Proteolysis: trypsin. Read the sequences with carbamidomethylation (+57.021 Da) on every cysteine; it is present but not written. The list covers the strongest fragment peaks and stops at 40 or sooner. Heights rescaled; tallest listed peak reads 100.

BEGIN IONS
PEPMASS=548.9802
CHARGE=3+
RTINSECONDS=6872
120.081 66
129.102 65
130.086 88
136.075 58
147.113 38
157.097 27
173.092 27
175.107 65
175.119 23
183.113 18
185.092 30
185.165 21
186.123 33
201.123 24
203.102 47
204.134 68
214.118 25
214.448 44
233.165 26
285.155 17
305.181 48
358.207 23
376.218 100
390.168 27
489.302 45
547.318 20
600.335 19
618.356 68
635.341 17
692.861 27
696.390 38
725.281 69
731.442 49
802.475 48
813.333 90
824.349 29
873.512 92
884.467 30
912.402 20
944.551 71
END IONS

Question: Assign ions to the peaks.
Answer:
147.11 y1 +K
547.32 y5
618.36 y6 +A
731.44 y7 +L
802.48 y8 +A
873.51 y9 +A
944.55 y10 +A
203.10 b2 +TT
129.10 y1-H2O
130.09 y1-NH3
185.09 b2-H2O
175.11 a2
214.12 int AAA
285.16 int AVN

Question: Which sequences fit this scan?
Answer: {"TTTAVNLAAALAQSGKK": "almost certain"}

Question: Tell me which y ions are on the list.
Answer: y1, y5, y6, y7, y8, y9 and y10.

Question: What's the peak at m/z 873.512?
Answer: m/z 873.512 represents y9, namely the last 9 residues (AALAQSGKK), charge 1+.

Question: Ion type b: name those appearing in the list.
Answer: b2.

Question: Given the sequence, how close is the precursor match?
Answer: Compared with the calculated m/z (548.9808), the error amounts to -1.1 ppm.